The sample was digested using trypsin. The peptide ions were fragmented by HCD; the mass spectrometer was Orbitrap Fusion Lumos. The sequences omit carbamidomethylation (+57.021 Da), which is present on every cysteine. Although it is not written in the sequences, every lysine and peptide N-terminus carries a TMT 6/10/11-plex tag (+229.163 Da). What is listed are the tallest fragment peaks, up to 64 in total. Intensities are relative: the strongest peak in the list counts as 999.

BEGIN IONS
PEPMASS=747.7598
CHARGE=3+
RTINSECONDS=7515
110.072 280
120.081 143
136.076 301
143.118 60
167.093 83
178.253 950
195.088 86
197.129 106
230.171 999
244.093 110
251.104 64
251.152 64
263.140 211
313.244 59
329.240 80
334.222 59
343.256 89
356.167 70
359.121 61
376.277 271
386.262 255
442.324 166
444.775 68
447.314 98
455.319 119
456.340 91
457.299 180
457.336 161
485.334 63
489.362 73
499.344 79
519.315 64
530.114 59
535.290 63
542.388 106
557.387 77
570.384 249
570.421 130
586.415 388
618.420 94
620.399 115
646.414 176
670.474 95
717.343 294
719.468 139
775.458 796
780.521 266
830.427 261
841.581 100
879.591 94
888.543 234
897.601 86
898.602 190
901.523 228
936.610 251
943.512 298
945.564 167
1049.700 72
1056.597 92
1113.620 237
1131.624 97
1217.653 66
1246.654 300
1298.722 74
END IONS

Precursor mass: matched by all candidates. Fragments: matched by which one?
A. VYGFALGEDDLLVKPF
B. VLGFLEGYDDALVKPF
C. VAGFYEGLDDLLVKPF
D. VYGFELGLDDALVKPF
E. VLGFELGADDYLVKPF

E, peptide VLGFELGADDYLVKPF.

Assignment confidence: secure, 99%
Peak assignments:
| m/z | ion |
|---|---|
| 263.140 | y2 |
| 620.399 | y3 |
| 719.468 | y4 |
| 329.240 | b1 |
| 442.324 | b2 |
| 499.344 | b3 |
| 646.414 | b4 |
| 775.458 | b5 |
| 888.543 | b6 |
| 945.564 | b7 |
| 1131.624 | b9 |
| 1246.654 | b10 |
| 1113.620 | b9-18 |
| 618.420 | a4 |
| 244.093 | internal GAD |
| 359.121 | internal GADD |
| 570.421 | internal LVK |
| 120.081 | immonium F |
| 136.076 | immonium Y |
| 230.171 | intact tag |